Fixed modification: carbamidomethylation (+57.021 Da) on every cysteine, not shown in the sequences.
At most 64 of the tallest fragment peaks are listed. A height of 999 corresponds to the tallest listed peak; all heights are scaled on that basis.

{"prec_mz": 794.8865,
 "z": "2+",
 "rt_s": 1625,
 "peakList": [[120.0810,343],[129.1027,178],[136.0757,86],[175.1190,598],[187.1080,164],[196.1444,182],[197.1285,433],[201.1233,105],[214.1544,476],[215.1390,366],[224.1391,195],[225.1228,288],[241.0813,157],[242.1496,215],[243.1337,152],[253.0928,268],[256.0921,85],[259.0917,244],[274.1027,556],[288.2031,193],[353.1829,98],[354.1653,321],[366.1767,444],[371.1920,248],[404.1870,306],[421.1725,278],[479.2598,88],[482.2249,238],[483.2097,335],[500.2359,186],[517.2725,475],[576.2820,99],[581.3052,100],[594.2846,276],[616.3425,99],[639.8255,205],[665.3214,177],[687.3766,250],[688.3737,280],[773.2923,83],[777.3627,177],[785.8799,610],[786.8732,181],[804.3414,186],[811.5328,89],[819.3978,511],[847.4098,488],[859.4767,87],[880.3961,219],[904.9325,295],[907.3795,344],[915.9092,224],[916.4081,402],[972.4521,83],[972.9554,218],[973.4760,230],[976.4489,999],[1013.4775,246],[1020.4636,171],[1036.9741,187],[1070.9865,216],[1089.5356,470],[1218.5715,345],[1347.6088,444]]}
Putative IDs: {"QLEEIECAVLNDR": 0.99}
PTMs: only the fixed ones
Molecular formula: C65H109N19O25S
Error: +1.4 ppm
Share of listed intensity explained: 50%
Bonds covered: 10 of 12
From protein: Aftiphilin (AFTPH, Q6ULP2)
Peak assignments: 175.12 = y1; 404.19 = y3; 517.27 = y4; 616.34 = y5; 687.38 = y6; 847.41 = y7; 976.45 = y8; 1089.54 = y9; 1218.57 = y10; 1347.61 = y11; 242.15 = b2; 371.19 = b3; 500.24 = b4; 224.14 = b2-H2O; 225.12 = b2-NH3; 353.18 = b3-H2O; 354.17 = b3-NH3; 482.22 = b4-H2O; 483.21 = b4-NH3; 214.15 = a2; 785.88 = p-H2O(2+); 215.14 = int(LE-CO); 241.08 = int(EE-H2O); 243.13 = int(LE); 259.09 = int(EE)

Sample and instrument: Species sampled: Homo sapiens. Fragmented by HCD.